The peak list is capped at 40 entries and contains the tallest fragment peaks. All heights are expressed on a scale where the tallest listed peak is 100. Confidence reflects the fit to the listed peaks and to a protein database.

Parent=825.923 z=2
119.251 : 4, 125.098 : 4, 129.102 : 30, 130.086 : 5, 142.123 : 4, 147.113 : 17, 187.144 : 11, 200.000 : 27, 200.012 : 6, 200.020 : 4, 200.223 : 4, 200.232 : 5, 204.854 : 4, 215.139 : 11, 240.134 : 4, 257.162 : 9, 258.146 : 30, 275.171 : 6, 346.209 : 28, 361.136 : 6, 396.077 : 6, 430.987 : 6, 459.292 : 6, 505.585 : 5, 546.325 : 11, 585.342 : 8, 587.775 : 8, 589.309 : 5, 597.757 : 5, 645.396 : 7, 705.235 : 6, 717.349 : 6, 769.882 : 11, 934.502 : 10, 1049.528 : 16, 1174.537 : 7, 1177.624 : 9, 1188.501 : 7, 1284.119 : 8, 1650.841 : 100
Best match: ITGSDKDASMVSLAQK, 99%
Molecular formula: C68H119N19O26S; Calculated mass: 1649.8294 Da; Share of listed intensity explained: 73%; Backbone bonds with an ion: 10 of 15
Assigned peaks:
129.102	y1-H2O
130.086	y1-NH3
147.113	y1
187.144	a2
215.139	b2
257.162	y2-H2O
258.146	y2-NH3
275.171	y2
346.209	y3
361.136	internal TGSD
459.292	y4
546.325	y5
587.775	b12-H2O^2
589.309	y11^2
645.396	y6
717.349	b7
934.502	y9
1049.528	y10
1174.537	b12-H2O
1177.624	y11
1650.841	p

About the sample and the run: Experimental condition: organism: Treponema phagedenis; material: cell pellet. The proteins were cleaved with trypsin. Measurements were performed with Q Exactive as the instrument.